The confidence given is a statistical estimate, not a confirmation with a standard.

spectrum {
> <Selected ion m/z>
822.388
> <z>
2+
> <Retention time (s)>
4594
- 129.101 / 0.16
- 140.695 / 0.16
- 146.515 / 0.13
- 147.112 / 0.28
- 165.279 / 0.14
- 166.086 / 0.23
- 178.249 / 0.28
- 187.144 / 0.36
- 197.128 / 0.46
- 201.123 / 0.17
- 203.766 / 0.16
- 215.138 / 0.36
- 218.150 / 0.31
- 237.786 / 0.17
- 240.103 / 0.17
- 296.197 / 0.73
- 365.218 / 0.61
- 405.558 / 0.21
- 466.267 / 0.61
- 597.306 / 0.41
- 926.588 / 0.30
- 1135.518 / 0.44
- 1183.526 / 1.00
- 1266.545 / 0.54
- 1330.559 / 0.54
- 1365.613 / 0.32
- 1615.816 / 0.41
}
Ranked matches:
- LTVM[Oxidation]NDDEIMTFAK	99%
Mods: oxidation on M4
Elemental formula: C70H114N16O25S2
Monoisotopic mass: 1642.7582 Da
Share of listed intensity explained: 62%
Bonds covered: 8 of 13
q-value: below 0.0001
Protein match: Pyridoxal 5'-phosphate synthase subunit PdxS (pdxS, P60797)
Position in protein: 175-188
Taxon: Staphylococcus aureus
Neutral mass: 1642.761 Da
Order not fixed by the main ion series: L1-T2, N5-I9
Assigned peaks: {"y1-H2O": 129.101, "y1": 147.112, "a2": 187.144, "b2-H2O": 197.128, "y2-NH3": 201.123, "b2": 215.138, "y2": 218.150, "b3-H2O": 296.197, "y3": 365.218, "y4": 466.267, "y5": 597.306, "y10": 1183.526, "y11": 1330.559}

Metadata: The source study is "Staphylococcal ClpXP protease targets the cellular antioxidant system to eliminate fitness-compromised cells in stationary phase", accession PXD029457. Organism of origin: Staphylococcus aureus. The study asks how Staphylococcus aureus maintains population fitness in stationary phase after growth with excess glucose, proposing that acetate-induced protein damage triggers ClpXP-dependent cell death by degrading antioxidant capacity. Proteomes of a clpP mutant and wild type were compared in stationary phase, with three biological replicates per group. Proteolysis: trypsin. Data were collected on Orbitrap Fusion Lumos.